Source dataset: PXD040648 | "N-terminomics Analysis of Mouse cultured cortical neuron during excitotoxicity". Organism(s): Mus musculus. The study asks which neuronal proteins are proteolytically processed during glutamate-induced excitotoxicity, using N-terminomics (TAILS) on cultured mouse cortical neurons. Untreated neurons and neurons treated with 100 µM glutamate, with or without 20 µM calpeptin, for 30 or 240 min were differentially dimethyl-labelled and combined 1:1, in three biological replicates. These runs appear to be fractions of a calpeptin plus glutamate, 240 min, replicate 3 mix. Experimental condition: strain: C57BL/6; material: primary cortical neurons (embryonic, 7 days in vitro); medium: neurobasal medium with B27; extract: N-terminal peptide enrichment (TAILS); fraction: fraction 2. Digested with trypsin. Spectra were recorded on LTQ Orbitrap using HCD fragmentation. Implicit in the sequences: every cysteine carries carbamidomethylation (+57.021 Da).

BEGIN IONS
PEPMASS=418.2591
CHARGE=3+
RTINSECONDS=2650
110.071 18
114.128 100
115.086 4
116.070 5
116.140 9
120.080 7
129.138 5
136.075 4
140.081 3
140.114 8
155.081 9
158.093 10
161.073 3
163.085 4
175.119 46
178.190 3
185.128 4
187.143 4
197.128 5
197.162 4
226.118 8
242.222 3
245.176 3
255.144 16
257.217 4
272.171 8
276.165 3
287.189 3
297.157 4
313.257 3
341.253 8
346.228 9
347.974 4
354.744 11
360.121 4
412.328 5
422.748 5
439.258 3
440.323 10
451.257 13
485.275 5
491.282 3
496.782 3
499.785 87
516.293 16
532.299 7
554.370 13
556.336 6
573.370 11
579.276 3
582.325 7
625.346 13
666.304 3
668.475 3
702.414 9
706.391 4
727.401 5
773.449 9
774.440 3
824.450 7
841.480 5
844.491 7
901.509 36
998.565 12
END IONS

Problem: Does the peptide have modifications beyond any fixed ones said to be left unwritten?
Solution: Yes, this peptide carries dimethylation on the N-terminus and dimethylation on K8.

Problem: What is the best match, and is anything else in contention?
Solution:
- (+28.03)-IIPGAAEK(+28.03)IER: 90%

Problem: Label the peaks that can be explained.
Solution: 175.119 = y1; 573.370 = y4; 287.189 = y4++; 702.414 = y5; 773.449 = y6; 844.491 = y7; 422.748 = y7++; 901.509 = y8; 451.257 = y8++; 998.565 = y9; 499.785 = y9++; 158.093 = y1-NH3; 114.128 = a1; 155.081 = int PG; 226.118 = int PGA; 297.157 = int PGAA; 582.325 = int PGAAEK(+28.03)

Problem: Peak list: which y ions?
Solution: y1, y4, y5, y6, y7, y8 and y9.